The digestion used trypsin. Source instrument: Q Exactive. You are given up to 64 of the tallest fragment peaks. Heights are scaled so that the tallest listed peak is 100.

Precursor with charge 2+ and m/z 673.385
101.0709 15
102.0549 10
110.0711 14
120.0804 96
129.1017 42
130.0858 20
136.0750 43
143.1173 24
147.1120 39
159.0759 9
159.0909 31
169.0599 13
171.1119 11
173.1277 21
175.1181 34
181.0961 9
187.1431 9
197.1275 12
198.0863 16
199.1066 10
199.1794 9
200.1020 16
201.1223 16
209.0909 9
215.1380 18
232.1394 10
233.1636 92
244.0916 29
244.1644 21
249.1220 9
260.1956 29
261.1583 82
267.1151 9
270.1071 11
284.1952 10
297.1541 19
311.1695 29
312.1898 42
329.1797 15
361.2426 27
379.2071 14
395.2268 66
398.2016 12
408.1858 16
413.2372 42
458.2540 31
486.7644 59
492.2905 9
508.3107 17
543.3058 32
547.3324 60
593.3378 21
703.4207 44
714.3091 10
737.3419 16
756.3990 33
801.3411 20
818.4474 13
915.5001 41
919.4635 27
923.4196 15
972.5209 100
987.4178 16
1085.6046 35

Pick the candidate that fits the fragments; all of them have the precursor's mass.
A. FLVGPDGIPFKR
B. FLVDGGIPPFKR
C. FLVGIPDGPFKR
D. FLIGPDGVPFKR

FLIGPDGVPFKR, labeled D. Totals of matched b and y ions: 5 for A, 5 for B, 5 for C and 11 for D.

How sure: secure
Identified fragments:
| m/z | ion |
|---|---|
| 972.5209 | y9 |
| 120.0804 | imm(F) |
| 233.1636 | a2 |
| 261.1583 | b2 |
| 547.3324 | y4 |
| 486.7644 | y9^2 |
| 703.4207 | y6 |
| 915.5001 | y8 |
| 1085.6046 | y10 |
| 175.1181 | y1 |
| 543.3058 | y10^2 |
| 458.2540 | y8^2 |
| 143.1173 | IG-CO internal |
| 818.4474 | y7 |
| 197.1275 | VP internal |
| 270.1071 | GPD internal |
| 171.1119 | IG internal |
| 284.1952 | LIG internal |